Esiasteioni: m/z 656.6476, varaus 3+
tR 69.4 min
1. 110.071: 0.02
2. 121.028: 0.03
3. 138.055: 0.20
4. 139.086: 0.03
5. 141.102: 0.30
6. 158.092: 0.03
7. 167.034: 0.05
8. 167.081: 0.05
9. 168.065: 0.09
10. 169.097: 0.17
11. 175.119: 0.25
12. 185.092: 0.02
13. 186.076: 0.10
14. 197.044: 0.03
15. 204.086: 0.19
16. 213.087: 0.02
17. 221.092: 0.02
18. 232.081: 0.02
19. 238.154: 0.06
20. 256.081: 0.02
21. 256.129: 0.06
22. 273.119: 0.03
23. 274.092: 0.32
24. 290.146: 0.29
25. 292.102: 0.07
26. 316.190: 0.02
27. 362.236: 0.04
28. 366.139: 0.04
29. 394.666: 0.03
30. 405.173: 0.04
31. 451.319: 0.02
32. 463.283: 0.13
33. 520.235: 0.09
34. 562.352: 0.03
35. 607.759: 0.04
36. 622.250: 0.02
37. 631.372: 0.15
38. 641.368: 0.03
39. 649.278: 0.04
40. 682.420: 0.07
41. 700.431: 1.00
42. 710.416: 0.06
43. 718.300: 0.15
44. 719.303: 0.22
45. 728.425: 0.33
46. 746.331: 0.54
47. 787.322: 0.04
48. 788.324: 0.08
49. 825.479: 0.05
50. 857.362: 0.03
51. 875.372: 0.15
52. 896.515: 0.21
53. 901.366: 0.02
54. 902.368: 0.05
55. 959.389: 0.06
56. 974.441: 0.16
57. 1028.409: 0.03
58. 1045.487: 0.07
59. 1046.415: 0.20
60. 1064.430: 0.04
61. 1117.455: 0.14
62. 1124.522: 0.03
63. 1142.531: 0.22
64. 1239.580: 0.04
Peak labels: 175.119 y1 +R; 290.146 y2 +D; 520.235 y4 +TE; 649.278 y5 +E; 746.331 y6 +P; 875.372 y7 +E; 974.441 y8 +V; 1045.487 y9 +A; 1142.531 y10 +P; 1239.580 y11 +P; 362.236 b1 +(+304.21)-G; 463.283 b2 +T; 562.352 b3 +V; 158.092 y1-NH3; 273.119 y2-NH3; 857.362 y7-H2O; 1124.522 y10-H2O; 631.372 b4-H3PO4; 728.425 b5-H3PO4; 825.479 b6-H3PO4; 896.515 b7-H3PO4; 141.102 int. PA-CO; 169.097 int. PA
Peptide: (+304.21)-GTVS(+79.97)PPAVEPETEDR, 0.99
Monoisotopic mass: 1966.9210 Da | Precursor error: +0.0 ppm | Share of listed intensity explained: 47% | Bond coverage: 13 of 14 | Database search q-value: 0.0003 | Stretches of unproven order: T12-E13

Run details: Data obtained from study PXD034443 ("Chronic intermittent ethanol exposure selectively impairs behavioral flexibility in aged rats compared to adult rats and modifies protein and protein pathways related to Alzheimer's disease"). The biological material was derived from Rattus norvegicus. Conditions of this sample: material: hippocampus; time: young adult (8 weeks old at start); extract: phosphopeptide enrichment; tmt mix: ethanol gavage and water gavage rats; fraction: 3. Digestion protease: trypsin. Data acquired on Q Exactive HF.